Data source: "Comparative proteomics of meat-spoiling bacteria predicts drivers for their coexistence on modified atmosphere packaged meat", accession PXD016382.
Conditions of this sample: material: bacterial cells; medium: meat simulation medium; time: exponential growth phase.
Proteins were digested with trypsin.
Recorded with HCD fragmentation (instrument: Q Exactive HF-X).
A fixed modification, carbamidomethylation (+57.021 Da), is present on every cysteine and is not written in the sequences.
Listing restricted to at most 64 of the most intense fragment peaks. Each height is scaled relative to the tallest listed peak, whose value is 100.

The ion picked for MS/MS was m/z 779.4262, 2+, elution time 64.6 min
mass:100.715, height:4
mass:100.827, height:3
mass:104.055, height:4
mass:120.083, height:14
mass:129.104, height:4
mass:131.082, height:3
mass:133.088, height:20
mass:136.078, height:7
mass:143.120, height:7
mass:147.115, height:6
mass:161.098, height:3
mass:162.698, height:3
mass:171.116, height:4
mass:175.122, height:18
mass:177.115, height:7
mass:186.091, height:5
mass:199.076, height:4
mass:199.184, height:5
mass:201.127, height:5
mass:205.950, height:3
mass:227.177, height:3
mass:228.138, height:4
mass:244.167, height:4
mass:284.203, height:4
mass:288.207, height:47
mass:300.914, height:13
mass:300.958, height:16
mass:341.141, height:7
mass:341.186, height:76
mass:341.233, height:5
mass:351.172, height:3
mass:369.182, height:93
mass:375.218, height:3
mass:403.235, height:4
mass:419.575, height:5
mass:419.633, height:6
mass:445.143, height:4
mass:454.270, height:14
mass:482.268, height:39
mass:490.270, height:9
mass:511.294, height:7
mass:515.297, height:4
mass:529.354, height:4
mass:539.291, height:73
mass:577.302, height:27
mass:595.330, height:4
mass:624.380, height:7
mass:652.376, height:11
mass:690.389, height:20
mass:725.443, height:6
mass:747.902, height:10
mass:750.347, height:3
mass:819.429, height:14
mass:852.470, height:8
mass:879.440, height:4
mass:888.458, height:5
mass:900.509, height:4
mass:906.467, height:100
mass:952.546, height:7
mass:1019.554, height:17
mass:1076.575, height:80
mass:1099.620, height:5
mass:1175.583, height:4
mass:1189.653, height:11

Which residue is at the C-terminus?
Arginine, symbol R.

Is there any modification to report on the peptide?
The answer is yes: cyclisation to pyroglutamate on the N-terminus.

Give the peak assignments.
175.12 -> y1; 288.21 -> y2; 403.24 -> y3; 490.27 -> y4; 577.30 -> y5; 690.39 -> y6; 819.43 -> y7; 906.47 -> y8; 1019.55 -> y9; 1076.58 -> y10; 1189.65 -> y11; 595.33 -> y11²⁺; 199.08 -> b2; 369.18 -> b4; 482.27 -> b5; 539.29 -> b6; 652.38 -> b7; 888.46 -> y8-H2O; 351.17 -> b4-H2O; 341.19 -> a4; 454.27 -> a5; 511.29 -> a6; 624.38 -> a7; 143.12 -> int(GL-CO); 171.12 -> int(GL); 199.18 -> int(LL-CO); 201.13 -> int(IS); 227.18 -> int(LL); 284.20 -> int(GLL)

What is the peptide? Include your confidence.
(-17.03)-QSGLLGISELSSDLR
Confidence: 0.90

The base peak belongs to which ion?
m/z 906.467 = y8; the last 8 residues (SELSSDLR), charge 1+.

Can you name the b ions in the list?
b2, b4, b5, b6 and b7.

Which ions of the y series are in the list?
y1, y2, y3, y4, y5, y6, y7, y8, y9, y10 and y11.

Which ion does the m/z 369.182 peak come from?
You are looking at b4 at m/z 369.182, which corresponds to the first 4 residues (QSGL), charge 1+.